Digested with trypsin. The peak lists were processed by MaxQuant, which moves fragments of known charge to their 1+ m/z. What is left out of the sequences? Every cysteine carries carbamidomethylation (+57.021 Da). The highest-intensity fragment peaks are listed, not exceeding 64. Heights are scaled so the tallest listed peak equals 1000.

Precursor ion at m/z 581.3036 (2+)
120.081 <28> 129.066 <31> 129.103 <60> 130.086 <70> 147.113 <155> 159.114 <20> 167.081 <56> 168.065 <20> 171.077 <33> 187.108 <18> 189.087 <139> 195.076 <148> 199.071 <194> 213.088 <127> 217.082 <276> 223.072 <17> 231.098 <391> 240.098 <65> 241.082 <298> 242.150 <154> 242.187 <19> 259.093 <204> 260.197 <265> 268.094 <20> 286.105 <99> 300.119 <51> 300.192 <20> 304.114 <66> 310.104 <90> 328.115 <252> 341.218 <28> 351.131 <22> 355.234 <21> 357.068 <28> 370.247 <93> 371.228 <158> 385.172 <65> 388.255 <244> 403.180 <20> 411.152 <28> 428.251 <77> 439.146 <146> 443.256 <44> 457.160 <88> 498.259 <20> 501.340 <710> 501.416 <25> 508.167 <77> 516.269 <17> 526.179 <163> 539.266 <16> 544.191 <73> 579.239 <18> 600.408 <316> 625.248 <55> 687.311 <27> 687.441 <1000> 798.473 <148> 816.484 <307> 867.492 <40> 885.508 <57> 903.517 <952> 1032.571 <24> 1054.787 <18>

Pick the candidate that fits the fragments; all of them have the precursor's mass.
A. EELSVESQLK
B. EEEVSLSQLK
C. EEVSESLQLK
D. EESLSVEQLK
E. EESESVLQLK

E, i.e. EESESVLQLK. Matched b and y ions: 7 for A, 7 for B, 7 for C, 7 for D and 9 for E.

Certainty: 99%
Identified fragments:
| m/z | ion |
|---|---|
| 147.11 | y1 |
| 260.20 | y2 |
| 388.26 | y3 |
| 501.34 | y4 |
| 600.41 | y5 |
| 687.44 | y6 |
| 816.48 | y7 |
| 903.52 | y8 |
| 259.09 | b2 |
| 129.10 | y1-H2O |
| 130.09 | y1-NH3 |
| 242.19 | y2-H2O |
| 370.25 | y3-H2O |
| 371.23 | y3-NH3 |
| 798.47 | y7-H2O |
| 885.51 | y8-H2O |
| 443.26 | y8-H2O²⁺ |
| 241.08 | b2-H2O |
| 328.12 | b3-H2O |
| 457.16 | b4-H2O |
| 544.19 | b5-H2O |
| 231.10 | a2 |
| 159.11 | internal SV-CO |
| 187.11 | internal SV |
| 189.09 | internal ES-CO |
| 199.07 | internal ES-H2O |
| 217.08 | internal ES |
| 242.15 | internal LQ |
| 286.11 | internal SES-H2O |
| 300.19 | internal SVL |
| 304.11 | internal SES |
| 341.22 | internal VLQ |
| 355.23 | internal LQL |
| 403.18 | internal SESV |
| 428.25 | internal SVLQ |